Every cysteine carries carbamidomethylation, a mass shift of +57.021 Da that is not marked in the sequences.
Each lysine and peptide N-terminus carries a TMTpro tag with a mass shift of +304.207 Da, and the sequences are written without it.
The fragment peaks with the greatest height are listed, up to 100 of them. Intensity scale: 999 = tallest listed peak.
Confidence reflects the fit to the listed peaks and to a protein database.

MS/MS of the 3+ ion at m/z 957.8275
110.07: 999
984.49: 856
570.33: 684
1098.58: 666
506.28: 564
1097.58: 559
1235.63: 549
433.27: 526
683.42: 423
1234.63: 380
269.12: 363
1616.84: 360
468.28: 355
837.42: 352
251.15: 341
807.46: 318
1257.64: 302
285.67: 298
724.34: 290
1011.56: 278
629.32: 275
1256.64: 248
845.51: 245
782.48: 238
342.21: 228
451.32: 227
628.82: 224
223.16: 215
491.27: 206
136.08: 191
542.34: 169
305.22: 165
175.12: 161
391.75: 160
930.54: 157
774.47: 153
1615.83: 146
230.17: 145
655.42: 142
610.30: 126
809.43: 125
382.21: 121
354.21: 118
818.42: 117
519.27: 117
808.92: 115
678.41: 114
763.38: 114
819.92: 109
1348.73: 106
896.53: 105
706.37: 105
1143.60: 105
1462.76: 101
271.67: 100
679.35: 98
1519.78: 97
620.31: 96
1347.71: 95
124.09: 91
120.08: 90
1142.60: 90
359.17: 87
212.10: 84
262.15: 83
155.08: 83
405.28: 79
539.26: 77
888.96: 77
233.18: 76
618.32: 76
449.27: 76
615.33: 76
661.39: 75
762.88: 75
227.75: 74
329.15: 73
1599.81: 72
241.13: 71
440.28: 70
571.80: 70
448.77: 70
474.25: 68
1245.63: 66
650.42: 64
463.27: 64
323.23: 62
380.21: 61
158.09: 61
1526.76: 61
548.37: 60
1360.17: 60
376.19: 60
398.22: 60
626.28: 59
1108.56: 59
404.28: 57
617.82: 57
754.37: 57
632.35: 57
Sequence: QHIVNDMNPGNLHLFINAYNSR
Confidence: confident, 99%
Elemental formula: C120[13C]7H196N36[15N]2O36S | Calculated monoisotopic mass: 2870.4571 Da
Fragment annotation:
imm(H)	110.07
imm(F)	120.08
imm(Y)	136.08
int(PG)	155.08
y1-NH3	158.09
y1	175.12
int(NP)	212.10
int(HI-CO)	223.16
int(HI)	251.15
y2	262.15
int(NPG)	269.12
b2++	285.67
cleaved tag	305.22
int(VND)	329.15
b3++	342.21
y3-NH3	359.17
y3	376.19
int(PGNL)	382.21
b4++	391.75
int(HLF)	398.22
a1	405.28
b1	433.27
b5++	448.77
b5++ 13C	449.27
b6++	506.28
int(PGNLH)	519.27
y4	539.26
a2	542.34
b2	570.33
b7++	571.80
y5	610.30
y10++	617.82
y10++ 13C	618.32
b8-NH3++	620.31
b8++	628.82
b8++ 13C	629.32
int(PGNLHL)	632.35
a3	655.42
b3	683.42
y6	724.34
b11-NH3++	754.37
b11++	762.88
b11++ 13C	763.38
b4	782.48
y7	837.42
b5	896.53
y8	984.49
b6	1011.56
y9	1097.58
y9 13C	1098.58
b7	1142.60
b7 13C	1143.60
y10	1234.63
y10 13C	1235.63
b8	1256.64
b8 13C	1257.64
y11	1347.71
y14	1615.83

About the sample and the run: The biological source of the sample is Homo sapiens. The study extends TMTpro isobaric tagging to a 35-plex set by adding deuterium-containing reporter variants, normalising non-deuterated and deuterated channels as separate sub-plexes joined by a bridge channel. The approach was applied to compare protein expression between human cell lines and to a cysteine chemoproteomics experiment for compounds binding Pin1 cysteine-113. Conditions of this sample: material: cells. The peptides come from proteins digested with trypsin. Fragmented using HCD.